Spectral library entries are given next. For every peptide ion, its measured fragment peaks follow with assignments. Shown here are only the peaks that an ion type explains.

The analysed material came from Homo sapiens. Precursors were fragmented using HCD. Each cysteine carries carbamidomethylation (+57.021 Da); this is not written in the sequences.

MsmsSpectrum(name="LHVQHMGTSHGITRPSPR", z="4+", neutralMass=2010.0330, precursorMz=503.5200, MZ=[110.072, 223.157, 237.136, 251.152, 308.174, 350.221, 365.196, 442.261, 456.263, 466.246, 475.248, 475.499, 499.017, 499.270, 499.518, 510.793, 511.933, 512.267, 554.310, 587.642, 604.833, 615.341, 624.341, 633.342, 690.355, 698.865, 767.394, 831.424], RelativeIntensity=[27, 11, 6, 47, 13, 6, 10, 16, 9, 12, 63, 56, 10, 8, 11, 14, 28, 34, 17, 37, 18, 14, 11, 100, 8, 43, 22, 7], annotation=["imm H", "a2", "internal-HV", "b2", "b5^2", "b3", "internal-HVQ", "y8^2", "y4", "y13^3", "y17^4", "y17^4 isotope", "p-H2O^4", "p-H2O^4 isotope", "p-H2O^4 2nd isotope", "y9^2", "y14^3", "y14^3 isotope", "y10^2", "y16^3", "y11^2", "b5", "y12-H2O^2", "y12^2", "y13-NH3^2", "y13^2", "y14^2", "y15^2"])
Est. probability: 0.99

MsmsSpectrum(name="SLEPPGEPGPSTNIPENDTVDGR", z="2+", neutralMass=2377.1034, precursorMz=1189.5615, MZ=[173.128, 201.123, 232.140, 243.133, 252.134, 284.124, 347.168, 381.176, 547.285, 682.340, 710.337, 776.351, 834.897, 976.459, 1002.449, 1015.980, 1016.471, 1024.982, 1115.540, 1181.056, 1229.577, 1330.629, 1376.660, 1514.708, 1668.783], RelativeIntensity=[5, 3, 12, 1, 1, 4, 3, 20, 8, 4, 26, 2, 19, 3, 36, 4, 6, 100, 4, 2, 1, 1, 4, 4, 23], annotation=["a2", "b2", "y2", "internal-LE", "internal-PPG", "internal-PGE", "y3", "internal-EPPG", "y5", "a7", "b7", "y7", "y16^2", "y19^2", "y9", "y20-H2O^2", "y20-NH3^2", "y20^2", "y10", "p-NH3^2", "y11", "y12", "b14", "y14", "y16"])
Est. probability: 0.99

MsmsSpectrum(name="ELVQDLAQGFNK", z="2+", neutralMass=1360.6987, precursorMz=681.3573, MZ=[101.071, 120.081, 129.102, 130.087, 147.113, 157.134, 185.129, 201.124, 215.139, 228.134, 229.117, 243.134, 244.094, 261.156, 324.193, 465.245, 593.304, 664.339, 777.426, 892.454, 1003.477, 1020.509, 1119.565], RelativeIntensity=[24, 42, 36, 21, 46, 35, 46, 46, 100, 26, 13, 68, 13, 22, 13, 34, 13, 39, 45, 72, 34, 50, 35], annotation=["imm Q", "imm F", "y1-H2O", "y1-NH3", "y1", "internal-LA-CO", "internal-LA", "internal-DL-CO", "a2", "internal-VQ", "internal-DL", "b2", "internal-QD", "y2", "b3-H2O", "y4", "y5", "y6", "y7", "y8", "y9-NH3", "y9", "y10"])
Est. probability: 0.99

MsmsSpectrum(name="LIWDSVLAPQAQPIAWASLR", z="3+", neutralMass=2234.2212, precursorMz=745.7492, MZ=[159.092, 175.119, 183.149, 198.124, 199.180, 200.103, 211.144, 226.118, 227.175, 282.181, 297.156, 375.234, 425.214, 446.272, 457.266, 512.289, 528.286, 632.351, 669.369, 696.371, 703.387, 714.383, 816.474, 827.472, 880.495, 898.504, 913.525, 1041.584, 1112.622, 1337.721], RelativeIntensity=[9, 4, 9, 3, 16, 4, 4, 24, 7, 7, 14, 3, 19, 7, 12, 4, 4, 15, 17, 7, 24, 6, 7, 4, 4, 8, 100, 10, 11, 9], annotation=["imm W", "y1", "internal-PI-CO", "internal-PQ-CO", "a2", "internal-QA", "internal-PI", "internal-PQ", "b2", "internal-LAP", "internal-APQ", "y3", "internal-PQAQ", "y4", "y8^2", "y9-H2O^2", "b4", "y5", "y12^2", "b6-H2O", "y6", "b6", "y7", "b7", "b8-H2O", "b8", "y8", "y9", "y10", "y12"])
Est. probability: 0.99